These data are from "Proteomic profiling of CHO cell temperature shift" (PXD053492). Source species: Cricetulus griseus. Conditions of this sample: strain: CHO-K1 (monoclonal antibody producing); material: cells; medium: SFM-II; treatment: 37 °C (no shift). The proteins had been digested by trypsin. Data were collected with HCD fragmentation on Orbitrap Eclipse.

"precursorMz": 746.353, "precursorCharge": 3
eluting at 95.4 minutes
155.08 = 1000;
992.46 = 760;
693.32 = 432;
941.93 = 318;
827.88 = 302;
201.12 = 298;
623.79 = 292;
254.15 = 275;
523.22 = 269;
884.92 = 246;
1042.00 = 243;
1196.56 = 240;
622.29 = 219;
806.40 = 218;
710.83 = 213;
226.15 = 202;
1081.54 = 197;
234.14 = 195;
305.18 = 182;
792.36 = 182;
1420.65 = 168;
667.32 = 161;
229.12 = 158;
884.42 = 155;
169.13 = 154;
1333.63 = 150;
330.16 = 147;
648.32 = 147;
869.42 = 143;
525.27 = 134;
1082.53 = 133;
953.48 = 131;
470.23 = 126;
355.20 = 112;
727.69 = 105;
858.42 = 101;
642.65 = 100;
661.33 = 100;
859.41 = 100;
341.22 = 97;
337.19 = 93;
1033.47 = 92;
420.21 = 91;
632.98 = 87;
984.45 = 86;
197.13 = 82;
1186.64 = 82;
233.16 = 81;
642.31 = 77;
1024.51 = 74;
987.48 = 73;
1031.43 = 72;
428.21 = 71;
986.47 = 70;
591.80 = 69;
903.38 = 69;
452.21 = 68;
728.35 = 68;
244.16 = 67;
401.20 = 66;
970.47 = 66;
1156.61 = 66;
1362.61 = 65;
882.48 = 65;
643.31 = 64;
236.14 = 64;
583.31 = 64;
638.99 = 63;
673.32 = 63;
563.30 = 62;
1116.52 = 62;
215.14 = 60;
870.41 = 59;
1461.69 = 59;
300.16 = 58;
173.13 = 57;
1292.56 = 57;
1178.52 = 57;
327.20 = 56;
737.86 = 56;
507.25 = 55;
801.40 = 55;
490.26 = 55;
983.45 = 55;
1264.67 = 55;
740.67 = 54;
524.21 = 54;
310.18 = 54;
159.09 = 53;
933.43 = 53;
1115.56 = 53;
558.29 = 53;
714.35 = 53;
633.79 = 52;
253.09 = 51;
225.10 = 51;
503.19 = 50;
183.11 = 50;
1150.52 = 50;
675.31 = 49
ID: GPVTDLAYSHDGAFLAVCDASK
Confidence: 99%
Elemental formula: C98H149N25O33S | Share of listed intensity explained: 67% | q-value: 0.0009 | Neutral mass: 2236.037 Da | Order taken from the database: G1-P2, F14-L15, S21-K22
What each peak is:
- 155.08: b2
- 169.13: int(PV-CO)
- 173.13: int(VT-CO)
- 183.11: int(VT-H2O)
- 197.13: int(PV)
- 201.12: int(VT)
- 225.10: int(SH)
- 226.15: a3
- 229.12: int(DL)
- 234.14: y2
- 236.14: b3-H2O
- 253.09: int(HD)
- 254.15: b3
- 300.16: int(DLA)
- 305.18: y3
- 327.20: a4
- 330.16: int(TDL)
- 337.19: b4-H2O
- 355.20: b4
- 401.20: int(TDLA)
- 420.21: y4
- 452.21: b5-H2O
- 470.23: b5
- 503.19: int(YSHD)
- 523.22: y5
- 583.31: b6
- 622.29: y6
- 633.79: b13-H2O++
- 667.32: y13++
- 675.31: y7-H2O
- 693.32: y7
- 710.83: y14++
- 740.67: prec-NH3+++
- 792.36: y15++
- 827.88: y16++
- 884.42: y17++
- 884.92: y17++ 13C
- 933.43: y18-NH3++
- 941.93: y18++
- 953.48: y9
- 983.45: y19-H2O++
- 992.46: y19++
- 1024.51: y10
- 1033.47: y20-NH3++
- 1042.00: y20++
- 1081.54: y11
- 1196.56: y12
- 1333.63: y13
- 1420.65: y14